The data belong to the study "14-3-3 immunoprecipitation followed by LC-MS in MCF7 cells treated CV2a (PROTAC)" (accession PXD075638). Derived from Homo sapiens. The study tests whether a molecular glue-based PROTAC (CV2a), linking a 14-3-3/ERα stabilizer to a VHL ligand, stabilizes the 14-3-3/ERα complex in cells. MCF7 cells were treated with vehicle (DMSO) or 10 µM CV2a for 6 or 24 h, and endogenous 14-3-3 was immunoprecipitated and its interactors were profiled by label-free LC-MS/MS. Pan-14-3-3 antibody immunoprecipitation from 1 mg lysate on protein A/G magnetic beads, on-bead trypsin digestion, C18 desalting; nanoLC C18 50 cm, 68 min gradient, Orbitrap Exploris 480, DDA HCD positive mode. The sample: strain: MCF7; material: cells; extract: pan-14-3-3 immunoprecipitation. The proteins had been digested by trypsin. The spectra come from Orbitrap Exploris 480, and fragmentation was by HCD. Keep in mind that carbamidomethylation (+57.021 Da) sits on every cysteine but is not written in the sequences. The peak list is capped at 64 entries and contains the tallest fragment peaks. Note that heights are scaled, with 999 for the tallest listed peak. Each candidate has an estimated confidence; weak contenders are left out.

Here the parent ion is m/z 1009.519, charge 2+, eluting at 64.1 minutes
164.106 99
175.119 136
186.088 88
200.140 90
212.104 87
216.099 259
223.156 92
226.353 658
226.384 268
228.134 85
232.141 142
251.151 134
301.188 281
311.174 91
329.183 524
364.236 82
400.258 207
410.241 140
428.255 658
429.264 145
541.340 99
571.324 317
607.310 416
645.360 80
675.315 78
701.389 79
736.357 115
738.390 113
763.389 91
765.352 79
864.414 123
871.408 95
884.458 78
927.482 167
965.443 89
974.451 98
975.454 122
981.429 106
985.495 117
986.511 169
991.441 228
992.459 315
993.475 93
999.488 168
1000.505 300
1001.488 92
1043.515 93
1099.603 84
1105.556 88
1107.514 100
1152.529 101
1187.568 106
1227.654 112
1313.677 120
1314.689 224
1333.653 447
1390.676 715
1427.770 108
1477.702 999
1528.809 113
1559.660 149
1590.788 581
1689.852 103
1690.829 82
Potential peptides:
1. TGGLVISGPMLQQEPESFK | 99%
Modified residues: none | Chemical formula: C89H144N22O29S | Theoretical neutral mass: 2017.0190 Da | Intensity explained: 54% | Backbone bonds with an ion: 11 of 18 | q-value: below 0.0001 | Measured neutral mass: 2017.023 Da | Order not shown by the fragments: T1-G3, P9-M10, P15-K19
Assignments: 1477.702 y13+ | 1390.676 y12+ | 428.255 b5+ | 1590.788 y14+ | 329.183 b4+ | 1333.653 y11+ | 607.310 y5+ | 992.459 y8+ | 1000.505 prec-H2O++ | 301.188 a4+ | 216.099 b3+ | 400.258 a5+ | 410.241 b5-H2O+ | 864.414 y7+ | 975.454 y8-NH3+ | 736.357 y6+ | 1689.852 y15+ | 541.340 b6+ | 974.451 y8-H2O+ | 311.174 b4-H2O+ | 1105.556 y9+ | 228.134 internal GGL